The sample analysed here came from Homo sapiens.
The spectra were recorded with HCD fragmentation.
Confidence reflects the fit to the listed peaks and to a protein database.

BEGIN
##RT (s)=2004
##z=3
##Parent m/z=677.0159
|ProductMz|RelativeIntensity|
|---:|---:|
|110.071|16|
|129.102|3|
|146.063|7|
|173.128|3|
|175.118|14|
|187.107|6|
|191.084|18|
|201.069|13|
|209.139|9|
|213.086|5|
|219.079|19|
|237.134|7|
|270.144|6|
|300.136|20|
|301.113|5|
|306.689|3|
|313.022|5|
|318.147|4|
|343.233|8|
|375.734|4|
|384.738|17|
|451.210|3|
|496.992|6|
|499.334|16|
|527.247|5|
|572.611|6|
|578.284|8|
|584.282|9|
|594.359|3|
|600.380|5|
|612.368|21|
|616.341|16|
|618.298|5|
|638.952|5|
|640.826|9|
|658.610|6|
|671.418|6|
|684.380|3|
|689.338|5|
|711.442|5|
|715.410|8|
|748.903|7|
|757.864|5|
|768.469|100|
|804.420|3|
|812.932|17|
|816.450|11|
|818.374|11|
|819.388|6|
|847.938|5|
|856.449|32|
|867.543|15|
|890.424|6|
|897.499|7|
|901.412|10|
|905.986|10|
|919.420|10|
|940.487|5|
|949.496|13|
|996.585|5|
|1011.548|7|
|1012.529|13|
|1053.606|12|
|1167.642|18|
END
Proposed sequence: MSVSGAETVNGEVPATPVKR [0.99]
Precursor error: -2.5 ppm
Share of listed intensity explained: 60%
Bond coverage: 15 of 19
Protein match: RELT-like protein 1 (RELL1, Q8IUW5)
Residues: 246-265
Taxon: Homo sapiens
Measured neutral mass: 2028.026 Da
Interpreted peaks:
y1 175.118
int SV 187.107
a2 191.084
b2-H2O 201.069
b2 219.079
int PAT 270.144
b3-H2O 300.136
int NGE 301.113
b3 318.147
y7-H2O 2+ 375.734
y7 2+ 384.738
y4 499.334
int PATPVK 594.359
y5 600.380
y6 671.418
y13 2+ 684.380
y14 2+ 748.903
y7 768.469
y16-NH3 2+ 804.420
y16 2+ 812.932
y17-NH3 2+ 847.938
y17 2+ 856.449
y8 867.543
y18 2+ 905.986
y19-H2O 2+ 940.487
y19 2+ 949.496
y9 996.585
y10 1053.606
y11 1167.642